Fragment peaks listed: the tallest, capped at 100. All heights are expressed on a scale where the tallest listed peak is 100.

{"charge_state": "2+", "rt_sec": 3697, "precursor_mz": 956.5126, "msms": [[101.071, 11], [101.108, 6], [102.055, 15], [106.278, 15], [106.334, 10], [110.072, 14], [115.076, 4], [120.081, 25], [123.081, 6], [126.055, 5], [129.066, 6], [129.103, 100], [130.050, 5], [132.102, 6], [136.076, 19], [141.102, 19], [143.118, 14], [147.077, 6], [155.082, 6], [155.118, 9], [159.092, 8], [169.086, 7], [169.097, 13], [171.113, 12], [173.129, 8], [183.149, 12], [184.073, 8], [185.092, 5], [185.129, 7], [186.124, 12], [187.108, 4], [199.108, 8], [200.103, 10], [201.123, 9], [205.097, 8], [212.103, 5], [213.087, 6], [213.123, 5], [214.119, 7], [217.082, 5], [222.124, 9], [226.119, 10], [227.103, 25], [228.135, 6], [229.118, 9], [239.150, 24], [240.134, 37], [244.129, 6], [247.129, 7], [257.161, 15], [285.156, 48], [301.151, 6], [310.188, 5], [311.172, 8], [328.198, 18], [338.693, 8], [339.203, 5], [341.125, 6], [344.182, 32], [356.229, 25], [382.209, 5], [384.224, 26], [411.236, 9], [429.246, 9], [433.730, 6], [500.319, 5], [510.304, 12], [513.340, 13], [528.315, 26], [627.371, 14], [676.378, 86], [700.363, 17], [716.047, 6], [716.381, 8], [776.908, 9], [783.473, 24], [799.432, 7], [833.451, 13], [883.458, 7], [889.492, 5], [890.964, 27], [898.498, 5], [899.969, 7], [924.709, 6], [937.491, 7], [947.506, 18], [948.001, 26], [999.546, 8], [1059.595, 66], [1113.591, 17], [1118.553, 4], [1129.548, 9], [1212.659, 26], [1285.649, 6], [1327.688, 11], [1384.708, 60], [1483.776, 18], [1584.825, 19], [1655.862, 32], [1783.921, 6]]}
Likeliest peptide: KQATVGDVNTDRPGLLDL (almost certain)
Elemental formula: C81H138N24O29
Error: +2.3 ppm
Intensity explained: 41%
Bonds covered: 15 of 17
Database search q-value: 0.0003
Organism: Mus musculus
Labelled peaks: 101.071 [imm. Q], 101.108 [a1], 132.102 [y1], 229.118 [y2-H2O], 239.150 [b2-H2O], 240.134 [b2-NH3], 247.129 [y2], 257.161 [b2], 301.151 [internal-QAT], 310.188 [b3-H2O], 311.172 [b3-NH3], 328.198 [b3], 411.236 [b4-H2O], 429.246 [b4], 500.319 [a5], 510.304 [b5-H2O], 528.315 [b5], 627.371 [y6], 700.363 [b7], 776.908 [b15^2+], 783.473 [y7], 799.432 [b8], 833.451 [b16^2+], 883.458 [y17-H2O^2+], 890.964 [b17^2+], 898.498 [y8], 947.506 [precursor-H2O^2+], 948.001 [precursor-NH3^2+], 999.546 [y9], 1113.591 [y10], 1129.548 [b11], 1212.659 [y11], 1285.649 [b12], 1327.688 [y12], 1384.708 [y13], 1483.776 [y14], 1584.825 [y15], 1655.862 [y16], 1783.921 [y17]

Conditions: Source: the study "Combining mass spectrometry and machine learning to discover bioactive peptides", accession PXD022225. Organism of origin: Mus musculus. Peptidome map of seven metabolically active mouse tissues (liver, muscle, ileum, brain, pancreas, epididymal and subcutaneous fat) from four diabetes-research mouse groups: leptin receptor-deficient db/db versus db/+ on C57BL/KS, and C57BL/6J on low-fat versus high-fat diet, with 12 animals per group. The data were used to train a machine learning model that ranks candidate bioactive peptides, some of which were then tested for function. The sample: material: brain; strain: C57BL/KS; genotype: Lepr db/+; health: lean control; time: age 15 weeks. These are peptides measured without any protease digest. Fragmentation by HCD.